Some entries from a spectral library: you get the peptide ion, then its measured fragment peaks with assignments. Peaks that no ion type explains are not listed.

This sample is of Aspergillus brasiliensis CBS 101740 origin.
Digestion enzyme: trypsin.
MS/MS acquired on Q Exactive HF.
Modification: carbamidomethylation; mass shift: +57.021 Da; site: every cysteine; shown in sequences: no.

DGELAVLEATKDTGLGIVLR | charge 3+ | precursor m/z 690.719
(173.056 52%) b2
(175.118 45%) y1
(243.134 29%) int(EL)
(274.102 32%) a3
(302.097 100%) b3
(486.219 53%) b5
(557.374 74%) y5
(727.482 49%) y7
(743.433 78%) y14++
(792.964 47%) y15++
(828.491 97%) y16++
(943.551 90%) y9
(1071.639 52%) y10
(1243.723 34%) y12
ID confidence: 99%

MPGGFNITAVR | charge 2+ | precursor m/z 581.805
(86.097 88%) imm(L/I)
(104.053 71%) imm(M)
(120.081 29%) imm(F)
(155.081 21%) int(PG)
(175.119 38%) y1
(212.102 22%) int(PGG)
(359.169 18%) int(PGGF)
(446.272 27%) y4
(516.285 100%) y10++
(559.348 16%) y5
(673.398 25%) y6
(820.469 18%) y7
(877.485 34%) y8
(934.514 90%) y9
(1031.558 46%) y10
ID confidence: 99%